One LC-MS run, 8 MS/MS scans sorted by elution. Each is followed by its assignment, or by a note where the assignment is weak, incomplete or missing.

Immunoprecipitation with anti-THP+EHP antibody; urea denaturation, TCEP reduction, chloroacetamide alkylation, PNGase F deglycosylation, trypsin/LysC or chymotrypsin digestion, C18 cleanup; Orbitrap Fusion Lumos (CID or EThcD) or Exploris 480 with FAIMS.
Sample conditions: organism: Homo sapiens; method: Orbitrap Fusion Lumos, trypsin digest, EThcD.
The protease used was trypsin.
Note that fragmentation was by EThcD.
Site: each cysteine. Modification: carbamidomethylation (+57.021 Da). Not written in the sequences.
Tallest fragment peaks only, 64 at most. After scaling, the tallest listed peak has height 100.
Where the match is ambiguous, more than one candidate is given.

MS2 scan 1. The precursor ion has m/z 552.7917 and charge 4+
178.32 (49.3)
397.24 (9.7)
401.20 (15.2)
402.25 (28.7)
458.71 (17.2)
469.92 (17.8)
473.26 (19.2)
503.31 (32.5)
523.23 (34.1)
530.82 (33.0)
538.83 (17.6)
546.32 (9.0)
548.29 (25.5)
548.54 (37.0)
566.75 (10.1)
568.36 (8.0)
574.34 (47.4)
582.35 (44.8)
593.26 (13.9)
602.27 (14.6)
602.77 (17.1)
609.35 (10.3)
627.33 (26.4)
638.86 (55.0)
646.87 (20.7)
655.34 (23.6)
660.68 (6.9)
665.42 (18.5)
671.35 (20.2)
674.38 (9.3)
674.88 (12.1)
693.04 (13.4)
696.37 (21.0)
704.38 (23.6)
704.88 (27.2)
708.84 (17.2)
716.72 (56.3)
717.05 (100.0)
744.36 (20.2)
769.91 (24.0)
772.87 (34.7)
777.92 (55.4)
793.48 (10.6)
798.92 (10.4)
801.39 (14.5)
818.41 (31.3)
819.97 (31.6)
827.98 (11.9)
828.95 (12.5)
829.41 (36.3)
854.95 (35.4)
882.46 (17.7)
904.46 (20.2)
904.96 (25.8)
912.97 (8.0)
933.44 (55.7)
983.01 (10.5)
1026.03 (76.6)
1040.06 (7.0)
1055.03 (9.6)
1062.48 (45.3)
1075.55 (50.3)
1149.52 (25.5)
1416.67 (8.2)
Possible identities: {"DLRDPGFDESAPVAGLKPAPR": "99%"}
Explained intensity: 72%
Backbone bonds with an ion: 15 of 20
Ions assigned: 1026.03: c20²⁺ | 933.44: c8 | 777.92: y15²⁺ | 638.86: z13²⁺ | 574.34: z12²⁺ | 1062.48: c9 | 582.35: y12²⁺ | 548.54: p-NH3⁴⁺ | 829.41: c16²⁺ | 854.95: y17²⁺ | 772.87: c15²⁺ | 523.23: b9²⁺ | 530.82: z11²⁺ | 503.31: y10²⁺ | 818.41: c7 | 402.25: c3 | 704.88: y14²⁺ 13C | 904.96: z18²⁺ 13C | 548.29: p-H2O⁴⁺ | 1149.52: c10 | 769.91: z15²⁺ | 655.34: z19³⁺ | 704.38: y14²⁺ | 696.37: z14²⁺ | 646.87: y13²⁺ | 904.46: z18²⁺ | 671.35: c6 | 744.36: c14²⁺ | 665.42: z6 | 469.92: y14³⁺ | 538.83: y11²⁺ | 458.71: b8²⁺ | 708.84: c13²⁺ | 602.77: b11²⁺ 13C | 401.20: b7²⁺ | 602.27: b11²⁺ | 801.39: b7 | 593.26: b11-H2O²⁺ | 693.04: z20³⁺ | 793.48: z8 | 566.75: b10²⁺ | 397.24: z8²⁺ | 1416.67: c13 | 568.36: y5 | 660.68: y19³⁺

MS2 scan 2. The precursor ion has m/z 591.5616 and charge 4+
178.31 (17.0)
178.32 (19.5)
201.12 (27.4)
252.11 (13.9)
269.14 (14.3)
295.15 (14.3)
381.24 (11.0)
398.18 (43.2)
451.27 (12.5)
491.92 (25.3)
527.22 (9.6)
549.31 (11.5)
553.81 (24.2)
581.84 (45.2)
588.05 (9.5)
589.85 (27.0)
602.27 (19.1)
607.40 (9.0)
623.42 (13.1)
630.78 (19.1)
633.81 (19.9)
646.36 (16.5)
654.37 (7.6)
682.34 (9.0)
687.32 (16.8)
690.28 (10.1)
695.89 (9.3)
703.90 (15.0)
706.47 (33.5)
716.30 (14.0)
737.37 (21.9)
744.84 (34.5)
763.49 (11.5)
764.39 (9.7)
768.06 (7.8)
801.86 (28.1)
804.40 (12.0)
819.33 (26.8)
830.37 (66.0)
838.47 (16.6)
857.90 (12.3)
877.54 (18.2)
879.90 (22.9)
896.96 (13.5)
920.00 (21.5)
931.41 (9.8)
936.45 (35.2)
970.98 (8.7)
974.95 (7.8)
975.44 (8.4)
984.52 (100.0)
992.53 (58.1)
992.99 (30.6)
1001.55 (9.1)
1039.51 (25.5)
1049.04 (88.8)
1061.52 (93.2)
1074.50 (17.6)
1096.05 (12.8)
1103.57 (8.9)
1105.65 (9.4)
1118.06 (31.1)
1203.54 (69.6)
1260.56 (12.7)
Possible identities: {"KAIVICAGGGGIPTMYGEDGKLR": "90%"}
Explained intensity: 8%
Backbone bonds with an ion: 6 of 22
Ions assigned: 1118.06: y22²⁺ | 633.81: y11²⁺ | 896.96: c18²⁺ | 804.40: y16²⁺ | 549.31: b12²⁺ | 1001.55: c11 | 682.34: z12²⁺ | 1103.57: c22²⁺

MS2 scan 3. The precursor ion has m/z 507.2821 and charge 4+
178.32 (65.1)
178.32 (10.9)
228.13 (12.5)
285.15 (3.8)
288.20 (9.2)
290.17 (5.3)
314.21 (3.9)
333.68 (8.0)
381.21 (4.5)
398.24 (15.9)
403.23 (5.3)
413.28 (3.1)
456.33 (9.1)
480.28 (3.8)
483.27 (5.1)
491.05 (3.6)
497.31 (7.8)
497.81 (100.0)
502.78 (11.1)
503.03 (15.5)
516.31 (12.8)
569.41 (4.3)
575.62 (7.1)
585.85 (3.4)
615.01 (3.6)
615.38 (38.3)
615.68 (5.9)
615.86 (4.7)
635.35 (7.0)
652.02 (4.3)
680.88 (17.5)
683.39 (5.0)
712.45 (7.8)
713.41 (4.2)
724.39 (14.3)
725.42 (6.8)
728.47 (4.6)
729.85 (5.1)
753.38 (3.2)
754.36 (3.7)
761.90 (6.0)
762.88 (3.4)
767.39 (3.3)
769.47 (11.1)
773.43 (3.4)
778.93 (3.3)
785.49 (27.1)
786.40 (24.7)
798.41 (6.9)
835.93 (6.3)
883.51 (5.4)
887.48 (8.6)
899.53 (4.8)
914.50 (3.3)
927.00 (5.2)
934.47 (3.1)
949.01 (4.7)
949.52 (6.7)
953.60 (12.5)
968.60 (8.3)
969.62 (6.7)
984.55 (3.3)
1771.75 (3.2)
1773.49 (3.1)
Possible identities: {"VHTQLSDEM[Oxidation]IRDIVLLK": "99%"}
Explained intensity: 25%
Backbone bonds with an ion: 9 of 16
Ions assigned: 786.40: c13²⁺ | 680.88: y11²⁺ | 503.03: p-NH3⁴⁺ | 724.39: y12²⁺ | 502.78: p-H2O⁴⁺ | 456.33: z4 | 887.48: z15²⁺ | 333.68: b6²⁺ | 798.41: c7 | 949.52: c16²⁺ 13C | 835.93: c14²⁺ | 290.17: b5²⁺ | 729.85: c12²⁺ | 483.27: c4 | 683.39: c6 | 949.01: c16²⁺ | 569.41: z5
Likely interfering peptide: LNGIVLDLR (2+, m/z 506.81): 228.13: b2 | 285.15: b3 | 288.20: y2 | 398.24: b4 | 403.23: y3 | 497.31: b5 | 516.31: y4 | 615.38: y5 | 725.42: b7 | 728.47: y6 | 785.49: y7 | 899.53: y8

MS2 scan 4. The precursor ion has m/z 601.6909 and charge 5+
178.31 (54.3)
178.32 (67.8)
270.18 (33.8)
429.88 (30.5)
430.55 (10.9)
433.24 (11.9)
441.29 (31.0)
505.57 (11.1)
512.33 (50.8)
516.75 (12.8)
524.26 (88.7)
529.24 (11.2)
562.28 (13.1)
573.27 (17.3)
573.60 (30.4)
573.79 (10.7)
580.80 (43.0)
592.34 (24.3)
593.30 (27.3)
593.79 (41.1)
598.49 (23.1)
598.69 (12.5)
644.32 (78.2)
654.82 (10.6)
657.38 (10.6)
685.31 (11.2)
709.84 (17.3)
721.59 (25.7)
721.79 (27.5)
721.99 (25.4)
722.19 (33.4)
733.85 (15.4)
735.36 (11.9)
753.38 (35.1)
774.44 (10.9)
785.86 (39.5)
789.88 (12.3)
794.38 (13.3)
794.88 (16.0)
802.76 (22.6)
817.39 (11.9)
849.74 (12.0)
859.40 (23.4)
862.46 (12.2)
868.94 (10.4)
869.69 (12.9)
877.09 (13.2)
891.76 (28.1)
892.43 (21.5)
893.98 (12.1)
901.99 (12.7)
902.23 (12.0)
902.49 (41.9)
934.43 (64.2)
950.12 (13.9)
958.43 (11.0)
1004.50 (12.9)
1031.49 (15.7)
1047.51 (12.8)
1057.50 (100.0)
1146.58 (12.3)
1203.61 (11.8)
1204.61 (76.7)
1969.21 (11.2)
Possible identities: {"ADQQHHLPEAIDASGFPDYLEALHSSR": "60%", "something else": "40%"}
Ions assigned: 644.32: y11²⁺ | 785.86: b15²⁺ | 429.88: y11³⁺ | 573.60: b16³⁺ 13C | 891.76: c24³⁺ | 859.40: b16²⁺ | 709.84: z12²⁺ | 573.27: b16³⁺ | 794.88: c15²⁺ 13C | 1031.49: z19²⁺ | 794.38: c15²⁺ | 789.88: y14²⁺ | 817.39: z15²⁺

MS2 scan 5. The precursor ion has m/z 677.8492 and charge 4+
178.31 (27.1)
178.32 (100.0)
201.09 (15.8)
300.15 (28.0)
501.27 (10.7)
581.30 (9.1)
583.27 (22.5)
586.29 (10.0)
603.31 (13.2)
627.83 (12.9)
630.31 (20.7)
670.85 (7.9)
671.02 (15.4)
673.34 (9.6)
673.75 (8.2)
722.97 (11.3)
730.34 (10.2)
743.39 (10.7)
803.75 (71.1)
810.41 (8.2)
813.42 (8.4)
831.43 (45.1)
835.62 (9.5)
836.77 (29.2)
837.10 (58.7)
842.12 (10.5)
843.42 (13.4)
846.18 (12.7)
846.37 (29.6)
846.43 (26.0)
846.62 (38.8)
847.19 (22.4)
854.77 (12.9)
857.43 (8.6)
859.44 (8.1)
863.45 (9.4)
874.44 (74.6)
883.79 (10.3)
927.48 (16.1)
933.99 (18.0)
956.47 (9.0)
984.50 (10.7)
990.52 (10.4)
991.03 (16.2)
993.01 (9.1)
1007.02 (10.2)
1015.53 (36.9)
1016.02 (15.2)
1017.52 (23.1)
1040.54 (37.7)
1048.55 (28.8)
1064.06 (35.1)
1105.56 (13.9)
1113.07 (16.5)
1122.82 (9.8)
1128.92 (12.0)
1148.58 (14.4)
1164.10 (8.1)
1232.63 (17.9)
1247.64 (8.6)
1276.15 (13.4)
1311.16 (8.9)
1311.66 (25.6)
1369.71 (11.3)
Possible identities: {"AEVPSELGGQRLDQVAAQLFAEHSR": "99%"}
Explained intensity: 56%
Backbone bonds with an ion: 15 of 24
Ions assigned: 874.44: z24³⁺ | 803.75: y22³⁺ | 837.10: y23³⁺ 13C | 831.43: z23³⁺ | 1040.54: z19²⁺ | 1064.06: c20²⁺ | 836.77: y23³⁺ | 1048.55: y19²⁺ | 300.15: b3 | 1311.66: z24²⁺ 13C | 583.27: z5 | 630.31: c6 | 933.99: c18²⁺ | 1232.63: c23²⁺ | 1113.07: y20²⁺ | 991.03: c19²⁺ 13C | 201.09: b2 | 1148.58: z21²⁺ | 1276.15: c24²⁺ | 843.42: z7 | 627.83: y23⁴⁺ | 1369.71: c13 | 501.27: c5 | 743.39: c7 | 990.52: c19²⁺ | 730.34: z6 | 673.34: p-H2O⁴⁺ | 1311.16: z24²⁺ | 857.43: c9 | 859.44: y7 | 1164.10: c22²⁺ | 670.85: z12²⁺

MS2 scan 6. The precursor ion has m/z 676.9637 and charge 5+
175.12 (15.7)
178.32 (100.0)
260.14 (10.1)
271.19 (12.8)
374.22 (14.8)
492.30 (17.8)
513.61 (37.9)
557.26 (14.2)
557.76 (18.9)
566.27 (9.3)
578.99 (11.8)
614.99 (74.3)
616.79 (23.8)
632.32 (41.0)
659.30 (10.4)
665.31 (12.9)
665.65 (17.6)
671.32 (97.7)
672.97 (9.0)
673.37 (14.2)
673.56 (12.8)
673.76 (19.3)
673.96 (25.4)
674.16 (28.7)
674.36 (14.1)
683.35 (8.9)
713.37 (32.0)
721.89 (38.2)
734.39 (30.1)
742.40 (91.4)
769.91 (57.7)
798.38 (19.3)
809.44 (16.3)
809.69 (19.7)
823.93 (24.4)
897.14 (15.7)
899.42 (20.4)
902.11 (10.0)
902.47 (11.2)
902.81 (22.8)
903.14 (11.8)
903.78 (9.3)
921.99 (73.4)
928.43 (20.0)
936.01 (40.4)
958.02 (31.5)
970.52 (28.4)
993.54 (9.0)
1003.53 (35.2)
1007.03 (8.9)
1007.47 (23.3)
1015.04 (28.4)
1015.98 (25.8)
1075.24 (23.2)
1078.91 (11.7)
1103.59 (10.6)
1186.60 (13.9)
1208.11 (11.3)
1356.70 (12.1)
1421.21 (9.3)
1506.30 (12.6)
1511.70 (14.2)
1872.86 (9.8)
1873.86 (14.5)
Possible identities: {"MKPYPIHCVSIVIPVYNEQESLPELLRR": "90%"}
Explained intensity: 52%
Backbone bonds with an ion: 11 of 27
Ions assigned: 742.40: y12²⁺ | 614.99: y15³⁺ | 921.99: y15²⁺ | 769.91: b13²⁺ | 721.89: c12²⁺ | 513.61: b13³⁺ | 1003.53: z25³⁺ | 713.37: b12²⁺ | 958.02: c16²⁺ | 734.39: z12²⁺ | 674.16: p-NH3⁵⁺ 13C3 | 1015.04: c17²⁺ | 970.52: z16²⁺ | 673.96: p-NH3⁵⁺ 13C2 | 823.93: y13²⁺ | 1075.24: c27³⁺ | 673.76: p-NH3⁵⁺ 13C | 492.30: y8²⁺ | 809.44: b14-H2O²⁺ | 175.12: y1 | 374.22: c3 | 271.19: z4²⁺ | 673.56: p-NH3⁵⁺ | 1356.70: c23²⁺ | 578.99: b15³⁺ | 1208.11: c20²⁺ | 260.14: b2 | 1421.21: c24²⁺

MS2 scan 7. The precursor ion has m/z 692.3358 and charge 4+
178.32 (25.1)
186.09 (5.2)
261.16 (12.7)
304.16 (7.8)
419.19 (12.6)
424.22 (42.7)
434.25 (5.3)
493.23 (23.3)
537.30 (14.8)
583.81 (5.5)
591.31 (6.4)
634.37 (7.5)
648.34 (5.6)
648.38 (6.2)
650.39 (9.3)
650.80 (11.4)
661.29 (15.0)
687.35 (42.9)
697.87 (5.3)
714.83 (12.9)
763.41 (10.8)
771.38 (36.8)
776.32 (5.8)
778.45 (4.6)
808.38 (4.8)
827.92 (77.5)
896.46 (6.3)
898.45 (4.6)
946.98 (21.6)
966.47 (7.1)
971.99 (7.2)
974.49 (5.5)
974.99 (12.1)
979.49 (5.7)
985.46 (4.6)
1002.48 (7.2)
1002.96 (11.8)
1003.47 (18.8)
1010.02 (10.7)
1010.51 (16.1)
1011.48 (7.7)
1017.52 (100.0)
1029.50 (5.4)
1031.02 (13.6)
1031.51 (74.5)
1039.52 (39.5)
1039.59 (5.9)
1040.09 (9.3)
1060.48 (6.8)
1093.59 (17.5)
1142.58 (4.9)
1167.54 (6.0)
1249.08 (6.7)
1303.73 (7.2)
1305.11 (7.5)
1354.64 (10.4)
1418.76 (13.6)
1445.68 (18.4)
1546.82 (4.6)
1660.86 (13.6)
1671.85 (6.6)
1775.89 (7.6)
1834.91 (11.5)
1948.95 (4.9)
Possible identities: {"RPYTLDYIEHIFTEFDELHGDR": "90%"}
Explained intensity: 11%
Backbone bonds with an ion: 9 of 21
Ions assigned: 1003.47: z16²⁺ 13C | 1002.96: z16²⁺ | 763.41: c6 | 1305.11: c21²⁺ | 971.99: c15²⁺ | 1060.48: z17²⁺ | 1249.08: z20²⁺ | 648.38: c5 | 1167.54: z19²⁺ | 1029.50: c16²⁺ | 434.25: c3 | 808.38: y13²⁺ | 898.45: c14²⁺

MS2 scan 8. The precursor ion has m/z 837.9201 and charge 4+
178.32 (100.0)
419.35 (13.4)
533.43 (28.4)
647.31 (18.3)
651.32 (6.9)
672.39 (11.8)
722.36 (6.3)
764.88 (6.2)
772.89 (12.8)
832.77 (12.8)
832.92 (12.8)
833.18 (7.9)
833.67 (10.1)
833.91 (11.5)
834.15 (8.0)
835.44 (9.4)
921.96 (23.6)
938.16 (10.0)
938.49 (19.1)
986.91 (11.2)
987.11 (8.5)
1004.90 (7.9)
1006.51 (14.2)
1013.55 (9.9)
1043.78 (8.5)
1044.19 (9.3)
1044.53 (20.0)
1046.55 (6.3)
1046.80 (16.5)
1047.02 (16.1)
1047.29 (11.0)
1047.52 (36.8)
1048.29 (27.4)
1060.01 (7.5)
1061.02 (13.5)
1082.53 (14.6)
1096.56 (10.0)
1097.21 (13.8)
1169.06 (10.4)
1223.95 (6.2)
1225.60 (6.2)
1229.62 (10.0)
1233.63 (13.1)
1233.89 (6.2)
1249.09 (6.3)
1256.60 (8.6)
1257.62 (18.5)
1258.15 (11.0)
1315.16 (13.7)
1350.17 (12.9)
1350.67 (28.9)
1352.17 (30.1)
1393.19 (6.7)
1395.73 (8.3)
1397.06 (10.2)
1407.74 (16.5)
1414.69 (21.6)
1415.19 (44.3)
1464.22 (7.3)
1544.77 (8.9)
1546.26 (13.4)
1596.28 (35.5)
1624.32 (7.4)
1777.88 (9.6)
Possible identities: {"SDWLQRPLSETQISYAAEDAVHLAEVYTR": "99%"}
Explained intensity: 43%
Backbone bonds with an ion: 14 of 28
Ions assigned: 1415.19: c25²⁺ 13C | 1047.52: c18²⁺ 13C | 1596.28: c28²⁺ | 1352.17: z24²⁺ | 1350.67: c24²⁺ 13C | 1414.69: c25²⁺ | 1044.53: z27³⁺ 13C | 1257.62: z11 | 647.31: c5 | 1047.02: c18²⁺ | 1082.53: z28³⁺ | 1061.02: z19²⁺ | 1350.17: c24²⁺ | 772.89: y14²⁺ | 1169.06: z21²⁺ | 1229.62: c10 | 1013.55: c8 | 835.44: z7 | 1044.19: z27³⁺ | 1544.77: y14 | 1464.22: c26²⁺ | 651.32: z5 | 722.36: z6 | 1225.60: z22²⁺ | 764.88: z14²⁺